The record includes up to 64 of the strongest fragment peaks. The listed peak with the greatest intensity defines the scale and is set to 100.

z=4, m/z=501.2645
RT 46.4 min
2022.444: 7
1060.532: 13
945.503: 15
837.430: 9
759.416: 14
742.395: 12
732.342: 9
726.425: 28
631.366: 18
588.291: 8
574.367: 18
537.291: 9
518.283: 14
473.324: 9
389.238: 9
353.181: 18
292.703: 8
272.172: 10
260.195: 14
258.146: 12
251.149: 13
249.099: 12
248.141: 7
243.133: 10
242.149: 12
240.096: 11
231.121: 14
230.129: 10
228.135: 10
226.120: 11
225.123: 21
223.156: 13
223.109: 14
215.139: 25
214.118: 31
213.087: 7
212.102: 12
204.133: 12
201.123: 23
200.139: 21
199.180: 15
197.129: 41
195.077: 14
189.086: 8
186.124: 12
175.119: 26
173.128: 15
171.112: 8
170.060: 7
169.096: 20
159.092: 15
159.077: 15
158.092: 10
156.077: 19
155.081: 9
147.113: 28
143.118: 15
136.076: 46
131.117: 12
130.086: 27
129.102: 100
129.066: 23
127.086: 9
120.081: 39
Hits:
#1 ELRELVETSDAQLEELK (0.99)
Modified residues: none
Theoretical neutral mass: 2001.0266 Da
Error: +1.1 ppm
Share of listed intensity explained: 28%
Cleavages seen: 8 of 16
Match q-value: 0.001
Measured neutral mass: 2001.029 Da
Residues the ladder does not order: E1-L2, R3-S9, D10-A11
Annotation: 129.102 -> y1-H2O, 130.086 -> y1-NH3, 147.113 -> y1, 215.139 -> a2, 225.123 -> b2-H2O, 243.133 -> b2, 260.195 -> y2, 389.238 -> y3, 518.283 -> y4, 631.366 -> y5, 742.395 -> y6-NH3, 759.416 -> y6, 945.503 -> y8

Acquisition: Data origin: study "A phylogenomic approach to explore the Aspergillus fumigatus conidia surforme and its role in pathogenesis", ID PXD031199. Sample conditions: material: conidial surface peptides (trypsin shaving); medium: potato dextrose agar. The enzyme used for digestion was trypsin. Instrument for these spectra: Q Exactive HF.